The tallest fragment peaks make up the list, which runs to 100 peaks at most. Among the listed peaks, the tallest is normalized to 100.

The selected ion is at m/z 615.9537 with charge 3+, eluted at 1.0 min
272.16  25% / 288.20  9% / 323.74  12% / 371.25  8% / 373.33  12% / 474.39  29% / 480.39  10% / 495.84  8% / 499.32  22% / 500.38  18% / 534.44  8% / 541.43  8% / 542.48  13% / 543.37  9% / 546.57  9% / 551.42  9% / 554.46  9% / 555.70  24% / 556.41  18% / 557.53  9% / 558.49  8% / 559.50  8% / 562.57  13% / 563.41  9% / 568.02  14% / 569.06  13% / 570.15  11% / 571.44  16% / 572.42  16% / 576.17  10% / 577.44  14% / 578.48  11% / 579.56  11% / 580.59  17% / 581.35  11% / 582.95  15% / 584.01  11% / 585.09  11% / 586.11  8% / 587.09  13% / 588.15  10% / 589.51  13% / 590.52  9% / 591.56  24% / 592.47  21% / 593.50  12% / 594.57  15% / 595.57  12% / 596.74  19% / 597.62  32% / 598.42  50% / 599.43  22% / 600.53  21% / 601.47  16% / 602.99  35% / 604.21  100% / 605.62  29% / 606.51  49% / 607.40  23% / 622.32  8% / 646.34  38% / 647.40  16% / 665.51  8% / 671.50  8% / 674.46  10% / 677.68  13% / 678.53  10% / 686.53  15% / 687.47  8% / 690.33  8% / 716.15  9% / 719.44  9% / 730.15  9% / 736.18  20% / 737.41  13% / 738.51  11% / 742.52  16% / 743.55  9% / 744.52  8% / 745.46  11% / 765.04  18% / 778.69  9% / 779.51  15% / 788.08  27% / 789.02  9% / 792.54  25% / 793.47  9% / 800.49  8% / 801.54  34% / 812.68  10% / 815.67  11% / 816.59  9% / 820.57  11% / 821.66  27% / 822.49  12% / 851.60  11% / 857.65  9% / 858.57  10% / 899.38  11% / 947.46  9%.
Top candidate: LMTEFNYN[+0.9840]SVM[+15.9949]QVPR (very likely)
Modifications: deamidation on N8 and oxidation on M11
Calculated monoisotopic mass: 1844.8437 Da
Mass error: -2.4 ppm
Explained intensity: 18%
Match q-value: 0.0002
Stretches of unproven order: L1-M2, T3-E4, N6-Y7, N8-S9, P14-R15
Peaks accounted for: 272.16 [y2] | 371.25 [y3] | 474.39 [y8 2+] | 499.32 [y4] | 551.42 [b9 2+] | 622.32 [b5] | 646.34 [y5] | 647.40 [y5 isotope] | 674.46 [b11 2+] | 686.53 [y11 2+] | 745.46 [y6] | 788.08 [b13 2+] | 801.54 [y13 2+] | 899.38 [b7] | 947.46 [y8]

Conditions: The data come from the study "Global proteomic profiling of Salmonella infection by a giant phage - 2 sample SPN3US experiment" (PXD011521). Peptides were generated by digestion with trypsin. Data acquired on LTQ Orbitrap Velos. Expect fragment mass errors of up to 0.5 m/z.